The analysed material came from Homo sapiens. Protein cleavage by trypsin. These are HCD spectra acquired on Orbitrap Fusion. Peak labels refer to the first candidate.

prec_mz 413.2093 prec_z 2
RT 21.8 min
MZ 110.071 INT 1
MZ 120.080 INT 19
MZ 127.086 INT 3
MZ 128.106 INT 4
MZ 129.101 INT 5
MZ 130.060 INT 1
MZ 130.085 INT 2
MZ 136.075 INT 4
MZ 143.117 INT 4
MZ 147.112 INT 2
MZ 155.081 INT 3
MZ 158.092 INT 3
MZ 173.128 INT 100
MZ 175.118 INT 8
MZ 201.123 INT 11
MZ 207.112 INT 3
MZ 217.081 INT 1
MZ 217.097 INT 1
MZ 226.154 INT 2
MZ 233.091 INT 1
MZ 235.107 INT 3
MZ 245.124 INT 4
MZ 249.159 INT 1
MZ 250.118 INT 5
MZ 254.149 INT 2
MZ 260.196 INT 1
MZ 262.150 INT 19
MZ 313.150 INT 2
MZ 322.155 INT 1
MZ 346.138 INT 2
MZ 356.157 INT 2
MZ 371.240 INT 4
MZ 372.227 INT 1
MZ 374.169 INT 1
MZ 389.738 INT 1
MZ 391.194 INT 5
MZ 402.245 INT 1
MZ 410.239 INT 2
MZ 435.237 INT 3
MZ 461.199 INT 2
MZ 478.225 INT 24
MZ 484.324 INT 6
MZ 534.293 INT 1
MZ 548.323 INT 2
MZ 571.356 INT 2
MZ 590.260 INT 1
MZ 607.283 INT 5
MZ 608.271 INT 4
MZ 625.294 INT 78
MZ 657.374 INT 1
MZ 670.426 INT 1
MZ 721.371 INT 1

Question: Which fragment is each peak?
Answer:
* 173.128 = a2
* 625.294 = y5
* 478.225 = y4
* 262.150 = y2
* 120.080 = Imm-F
* 201.123 = b2
* 175.118 = y1
* 391.194 = y3
* 607.283 = y5-H2O
* 245.124 = y2-NH3
* 608.271 = y5-NH3
* 158.092 = y1-NH3
* 207.112 = internal FS-CO
* 235.107 = internal FS
* 313.150 = y5²⁺
* 461.199 = y4-NH3
* 217.081 = internal SE
* 374.169 = y3-NH3
* 217.097 = internal FS-H2O

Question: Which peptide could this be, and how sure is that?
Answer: SIFSESR [very high, 99%]